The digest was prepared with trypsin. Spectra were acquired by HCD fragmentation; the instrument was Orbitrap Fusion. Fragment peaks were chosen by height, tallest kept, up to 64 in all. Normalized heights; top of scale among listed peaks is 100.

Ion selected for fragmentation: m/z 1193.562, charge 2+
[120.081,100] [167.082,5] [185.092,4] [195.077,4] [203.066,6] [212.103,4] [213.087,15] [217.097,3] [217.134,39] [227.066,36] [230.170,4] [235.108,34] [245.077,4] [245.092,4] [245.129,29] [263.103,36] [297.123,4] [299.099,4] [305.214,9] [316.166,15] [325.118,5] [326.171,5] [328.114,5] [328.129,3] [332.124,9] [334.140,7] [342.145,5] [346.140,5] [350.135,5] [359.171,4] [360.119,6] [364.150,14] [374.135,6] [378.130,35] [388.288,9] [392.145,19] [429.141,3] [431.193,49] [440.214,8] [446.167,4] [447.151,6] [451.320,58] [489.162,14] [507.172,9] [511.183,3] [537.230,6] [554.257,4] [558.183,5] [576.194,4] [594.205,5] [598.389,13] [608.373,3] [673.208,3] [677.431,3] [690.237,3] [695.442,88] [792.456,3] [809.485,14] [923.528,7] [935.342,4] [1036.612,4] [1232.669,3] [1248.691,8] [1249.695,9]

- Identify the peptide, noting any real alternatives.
  (+42.01)-SDFDSNPFADPDLNNPFK(+304.21)
Certainty: 99%
Other contenders: -

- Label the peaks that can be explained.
  120.081	imm F
185.092	int DP-CO
203.066	int DS
212.103	int NP
213.087	int DP
217.134	int PF-CO
227.066	b2-H2O
235.108	int DF-CO
245.077	b2
245.129	int PF
263.103	int DF
305.214	cleaved tag
316.166	int PFA
326.171	int PDL
328.114	int DPD
332.124	int FDS-H2O
334.140	int FAD
350.135	int FDS
359.171	int NPF
364.150	a3
374.135	b3-H2O
378.130	int DFD
392.145	b3
431.193	int PFAD
440.214	int PDLN
451.320	y1
489.162	b4-H2O
507.172	b4
554.257	int PDLNN
576.194	b5-H2O
594.205	b5
598.389	y2
677.431	y3-H2O
690.237	b6-H2O
695.442	y3
792.456	y4-NH3
809.485	y4
923.528	y5
935.342	b8-NH3
1036.612	y6
1248.691	y8
1249.695	y8 isotope

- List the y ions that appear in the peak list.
  y1, y2, y3, y4, y5, y6 and y8.

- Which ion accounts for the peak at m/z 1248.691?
  It is y8 at m/z 1248.691: the last 8 residues (PDLNNPFK), charge 1+.

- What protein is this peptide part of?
  Secretory carrier-associated membrane protein 1 (Scamp1, P56603), residues 2 to 19.